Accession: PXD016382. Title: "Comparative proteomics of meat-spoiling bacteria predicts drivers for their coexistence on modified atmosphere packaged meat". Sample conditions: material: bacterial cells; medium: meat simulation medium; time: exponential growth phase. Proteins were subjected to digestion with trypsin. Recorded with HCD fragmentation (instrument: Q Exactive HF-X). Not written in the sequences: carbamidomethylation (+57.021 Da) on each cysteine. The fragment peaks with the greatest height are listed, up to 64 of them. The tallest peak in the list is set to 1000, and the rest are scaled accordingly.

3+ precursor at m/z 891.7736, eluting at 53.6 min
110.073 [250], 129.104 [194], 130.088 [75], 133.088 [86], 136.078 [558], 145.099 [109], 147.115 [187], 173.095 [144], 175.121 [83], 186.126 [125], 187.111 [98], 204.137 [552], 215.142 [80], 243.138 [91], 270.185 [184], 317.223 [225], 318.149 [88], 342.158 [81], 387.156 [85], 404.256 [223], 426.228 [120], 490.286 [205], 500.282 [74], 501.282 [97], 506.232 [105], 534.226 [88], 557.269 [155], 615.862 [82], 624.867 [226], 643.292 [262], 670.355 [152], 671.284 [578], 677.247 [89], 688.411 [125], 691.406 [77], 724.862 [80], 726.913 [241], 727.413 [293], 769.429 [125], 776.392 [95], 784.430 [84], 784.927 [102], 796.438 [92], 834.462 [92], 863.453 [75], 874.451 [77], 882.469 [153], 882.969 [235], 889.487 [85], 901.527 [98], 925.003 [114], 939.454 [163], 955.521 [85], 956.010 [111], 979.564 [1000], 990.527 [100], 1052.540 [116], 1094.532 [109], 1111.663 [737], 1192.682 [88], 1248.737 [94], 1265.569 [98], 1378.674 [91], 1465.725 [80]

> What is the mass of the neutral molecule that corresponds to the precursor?
Taking the proton mass 1.00728 off the m/z and then multiplying by 3 gives 2672.299 Da.

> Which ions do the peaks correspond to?
979.564 → y8+
136.078 → immonium Y
110.073 → immonium H
490.286 → y8++
557.269 → y4+
670.355 → y5+
173.095 → b2+
769.429 → y6+
426.228 → y3+
925.003 → y17++
145.099 → a2+
990.527 → y18++
796.438 → y14++
677.247 → b6-NH3+
318.149 → b3-H2O+
1192.682 → y10+
889.487 → y16++
175.121 → y1+
691.406 → int. PIVLMH

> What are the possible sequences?
ATYDNEMASVAAEQNVPIVLMHNR (confidence 99%)
Apparently also in the isolation window: DVDGFHPINVGNLSIGK (2+, m/z 891.48): y1+ 147.115, y2+ 204.137, y3+ 317.223, b4+ 387.156, y4+ 404.256, b5+ 534.226, b6+ 671.284, y7+ 688.411, y9+ 901.527, y11+ 1111.663, b14+ 1465.725